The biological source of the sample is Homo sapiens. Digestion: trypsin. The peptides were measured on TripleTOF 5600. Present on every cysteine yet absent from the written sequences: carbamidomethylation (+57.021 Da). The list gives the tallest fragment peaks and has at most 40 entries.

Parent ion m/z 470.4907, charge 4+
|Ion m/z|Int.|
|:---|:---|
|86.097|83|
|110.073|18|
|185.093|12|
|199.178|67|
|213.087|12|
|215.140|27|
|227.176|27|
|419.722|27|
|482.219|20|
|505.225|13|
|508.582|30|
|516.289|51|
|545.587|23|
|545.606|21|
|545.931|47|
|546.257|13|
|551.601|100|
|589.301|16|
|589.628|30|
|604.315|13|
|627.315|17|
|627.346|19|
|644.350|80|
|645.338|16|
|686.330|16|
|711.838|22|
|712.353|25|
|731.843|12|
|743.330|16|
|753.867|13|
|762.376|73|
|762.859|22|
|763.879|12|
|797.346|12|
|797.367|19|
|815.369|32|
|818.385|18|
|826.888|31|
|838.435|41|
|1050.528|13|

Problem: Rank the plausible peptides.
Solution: LLETTDRPDGHQNNLR, 0.99

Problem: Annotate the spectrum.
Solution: 551.601 (y(14)^3+); 86.097 (immonium L/I); 644.350 (y(5)); 762.376 (y(13)^2+); 199.178 (a(2)); 516.289 (y(4)); 838.435 (y(7)); 826.888 (y(14)^2+); 508.582 (y(13)^3+); 419.722 (y(7)^2+); 227.176 (b(2)); 711.838 (y(12)^2+); 818.385 (y(14)-NH3^2+); 110.073 (immonium H); 627.315 (y(5)-NH3); 589.301 (y(15)^3+); 1050.528 (y(9)); 753.867 (y(13)-NH3^2+); 213.087 (int PD); 185.093 (int PD-CO)

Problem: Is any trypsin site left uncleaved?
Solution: Missed cleavages: none.